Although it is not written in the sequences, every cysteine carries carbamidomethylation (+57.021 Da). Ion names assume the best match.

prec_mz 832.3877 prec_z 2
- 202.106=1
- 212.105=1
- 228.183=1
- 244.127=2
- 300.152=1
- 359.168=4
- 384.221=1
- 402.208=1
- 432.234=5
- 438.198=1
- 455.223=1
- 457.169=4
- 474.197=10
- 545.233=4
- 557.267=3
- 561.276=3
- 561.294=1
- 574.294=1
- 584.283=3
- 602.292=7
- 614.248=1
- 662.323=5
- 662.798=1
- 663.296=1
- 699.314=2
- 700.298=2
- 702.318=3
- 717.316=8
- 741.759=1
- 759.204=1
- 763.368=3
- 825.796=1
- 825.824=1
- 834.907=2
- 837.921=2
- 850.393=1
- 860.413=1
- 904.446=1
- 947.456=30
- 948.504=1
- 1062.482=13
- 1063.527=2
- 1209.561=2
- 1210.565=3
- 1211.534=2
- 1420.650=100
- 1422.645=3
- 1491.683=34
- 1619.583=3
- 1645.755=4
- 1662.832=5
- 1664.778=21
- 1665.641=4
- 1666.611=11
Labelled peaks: 244.127 [b3], 359.168 [internal PNF], 432.234 [y3], 438.198 [b5-NH3], 455.223 [b5], 474.197 [internal PNFD], 561.276 [y4], 574.294 [a6], 584.283 [b6-H2O], 602.292 [b6], 662.323 [y5], 699.314 [b7-H2O], 700.298 [b7-NH3], 702.318 [y12-NH3^2+], 717.316 [b7], 763.368 [y6], 947.456 [y8], 1062.482 [y9], 1209.561 [y10], 1420.650 [y12], 1491.683 [y13]
Best match: TAAPNFDPSTTEAWR
Est. probability: 99%
PTMs: none | Precursor mass error: -1.8 ppm | Share of listed intensity explained: 72% | Bonds covered: 9 of 14 | Order taken from the database: T1-A2, P4-N5, P8-S9, A13-R15

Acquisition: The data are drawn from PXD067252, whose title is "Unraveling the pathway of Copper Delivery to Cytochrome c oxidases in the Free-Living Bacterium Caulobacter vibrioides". organism=Caulobacter vibrioides NA1000. Experimental condition: strain: NA1000; material: whole cells. Proteolysis: trypsin. Analysis was carried out on timsTOF Pro.